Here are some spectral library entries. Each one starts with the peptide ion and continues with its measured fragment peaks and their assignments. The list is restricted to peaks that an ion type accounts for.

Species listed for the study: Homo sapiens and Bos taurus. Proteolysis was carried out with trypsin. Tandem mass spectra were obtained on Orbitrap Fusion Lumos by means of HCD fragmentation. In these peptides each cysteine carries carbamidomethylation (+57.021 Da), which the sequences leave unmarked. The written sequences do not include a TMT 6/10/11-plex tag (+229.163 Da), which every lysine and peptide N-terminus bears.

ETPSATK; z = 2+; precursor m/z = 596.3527
230.170/1.000 (tag ion)
331.218/0.274 (a1)
359.213/0.441 (b1)
376.276/0.398 (y1)
432.266/0.149 (a2)
460.261/0.367 (b2)
477.323/0.200 (y2)
539.302/0.041 (b3-H2O)
548.361/0.129 (y3)
587.348/0.058 (p-H2O++)
616.349/0.046 (a4)
617.383/0.086 (y4-H2O)
635.393/0.081 (y4)
644.347/0.073 (b4)
687.388/0.056 (a5)
715.384/0.059 (b5)
732.446/0.655 (y5)
816.434/0.101 (b6)
833.494/0.257 (y6)
Certainty: 99%